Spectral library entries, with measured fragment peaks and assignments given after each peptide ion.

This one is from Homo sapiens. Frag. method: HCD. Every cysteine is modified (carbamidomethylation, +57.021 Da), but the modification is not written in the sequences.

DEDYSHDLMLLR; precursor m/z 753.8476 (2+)
110.071 45 immonium H
120.081 6
129.102 16
136.075 75 immonium Y
147.113 6
158.092 9 y1-17
175.119 60 y1
181.061 10
197.103 7 SH-28 internal
199.071 9
208.071 6
217.081 47 a2
225.098 18 SH internal
235.143 9
240.134 7
245.076 68 b2
251.102 22 YS internal
253.093 14 HD internal
263.138 7
271.176 10 y2-17
275.208 8
279.097 8 DY internal
284.139 11
288.118 7
288.202 19 y2
337.151 8
340.123 11 SHD internal
342.092 17 b3-18
360.103 100 b3
366.127 6 DYS internal
401.287 22 y3
402.115 6
413.181 11
449.252 63 y7(2+)
483.764 7 y8-18(2+)
492.768 36 y8(2+)
495.170 7 EDYS internal
532.327 29 y4
541.276 6
574.300 29 y9(2+)
631.812 28 y10(2+)
645.410 65 y5
687.390 25
688.383 13
696.332 12 y11(2+)
729.243 6 b6-18
736.338 6
744.843 10 parent-18(2+)
745.337 12 parent-17(2+)
747.250 5 b6
760.437 93 y6
786.452 9
862.285 17 b7
897.495 70 y7
966.517 7 y8-18
975.368 11 b8
984.528 89 y8
1048.585 6
1106.402 11 b9
1110.447 13
1147.591 21 y9
1209.516 6
1219.501 5 b10
1262.614 19 y10
Estimated confidence: confident, 99%

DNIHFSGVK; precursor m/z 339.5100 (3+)
110.071 55 immonium H
120.081 81 immonium F
129.102 71 y1-18
130.086 63 y1-17
133.061 6
136.075 11
142.061 6
143.045 6
147.112 76 y1
166.060 21
173.128 6
175.119 7
183.112 8
185.055 31
195.040 8
200.139 7
204.133 11
209.103 11
213.049 9 b2-17
223.154 6 IH-28 internal
230.076 9 b2
233.165 6
238.119 7
241.986 6
246.180 23 y2
246.991 32
250.986 23
251.150 20 IH internal
257.136 5 HF-28 internal
274.118 8
280.011 6
283.024 22
284.009 8
285.133 8 HF internal
303.201 47 y3
307.823 6
313.917 19
322.917 6
328.679 6 y6-18(2+)
331.140 26
331.927 9
337.684 100 y6(2+)
342.676 8
363.199 7
375.174 8
390.235 40 y4
394.227 7 y7(2+)
394.726 10
399.218 24
400.159 7
403.170 11
418.231 10
434.219 22
442.734 9 y8-17(2+)
443.230 7
445.175 10
528.259 8
531.315 6
537.302 79 y5
542.937 8
547.288 7
550.237 6
581.301 8
674.362 38 y6
Estimated confidence: confident, 99%

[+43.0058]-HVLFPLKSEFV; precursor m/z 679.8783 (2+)
101.071 5
110.072 49 immonium H
113.149 3
116.473 3
118.086 3 y1
120.081 50 immonium F
129.066 4
129.102 54
130.086 3
143.118 4
147.113 4
153.077 54 a1
172.071 5
175.120 3
181.072 100 b1
183.149 23 PL-28 internal
209.140 34
211.145 22 PL internal
217.082 6 SE internal
217.132 5 FP-28 internal
226.118 4
235.118 17
237.134 34
242.186 4 LK internal
245.128 5 FP internal
252.145 13 a2
257.160 6
263.114 13
265.154 21 y2
280.140 93 b2
280.169 5
285.157 3
299.060 4
313.151 4
332.207 12
339.239 29 PLK internal
345.180 3
348.203 35
350.217 5
358.212 11 LFP internal
365.232 4 a3
376.198 23
393.226 24 b3
453.688 3
463.097 3
469.291 4
486.309 4 FPLK internal
497.287 11
537.300 3
545.312 3
555.311 16 PLKSE internal
609.322 20 y5
685.370 4
702.382 23 PLKSEF internal
707.426 5
724.458 3
819.452 18 y7
966.523 5 y8
Estimated confidence: confident, 99%

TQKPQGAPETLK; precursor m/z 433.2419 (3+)
129.102 72 y1-18
130.086 26 y1-17
147.113 43 y1
187.144 5
195.077 13
195.113 5
198.124 5 PQ-28 internal
199.108 9 PE-28 internal
208.953 7
210.950 9
212.103 6 b2-18
222.123 6
226.119 20 PQ internal
226.155 7 KP internal
227.103 27 PE internal
230.114 22 b2
239.150 40
240.134 29
260.197 18 y2
280.129 6
283.140 17 PQG internal
284.124 5
294.174 40 y5(2+)
294.643 10
310.140 20 PET-18 internal
312.161 6 b6-17(2+)
328.150 43 PET internal
337.151 7
354.177 23 PQGA internal
354.213 6 QKP internal
361.245 32 y3
389.193 8
395.229 6
397.162 7
411.235 6 KPQG internal
413.243 5
423.224 7
437.251 6 b4-18
441.234 13 PETL internal
454.277 5
459.243 5
462.245 16 y9-17(2+)
469.240 7 b9(2+)
470.758 33 y9(2+)
472.276 11 y4-18
482.272 14 QKPQ internal
490.287 16 y4
534.806 23 y10(2+)
569.328 11 y5-18
580.273 7 PQGAPE internal
587.340 100 y5
589.830 6 y11-18(2+)
590.324 14 y11-17(2+)
593.305 8
658.375 8 y6
708.370 5
711.376 7 b7
715.399 43 y7
809.415 6
826.431 11 y8-17
843.457 12 y8
905.474 6
922.500 9 y9-18
940.510 60 y9
Estimated confidence: confident, 99%

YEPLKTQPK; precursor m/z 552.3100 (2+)
129.104 7 y1-18
136.077 27 immonium Y
147.114 2 y1
183.151 10 PL-28 internal
202.088 6
211.146 6 PL internal
226.157 3 y2-18
230.116 2 TQ internal
244.168 11 y2
247.110 2
265.121 51 a2
293.116 25 b2
339.242 5 PLK internal
354.216 1 y3-18
355.199 2 y3-17
357.732 2 y6(2+)
358.207 2
372.227 2 y3
390.170 1 b3
397.254 4 y7-18(2+)
406.259 100 y7(2+)
440.295 1
454.976 3
457.321 1
461.775 10 y8-18(2+)
470.782 2 y8(2+)
473.276 11 y4
479.982 1
496.995 1
499.293 1
533.311 1
534.303 3
550.339 2
568.351 11 PLKTQ internal
583.362 1 y5-18
601.373 21 y5
683.419 2
714.459 11 y6
793.502 3 y7-18
794.494 2
811.510 63 y7
860.463 1 b7
875.432 1
940.563 1 y8
Estimated confidence: probable, 90%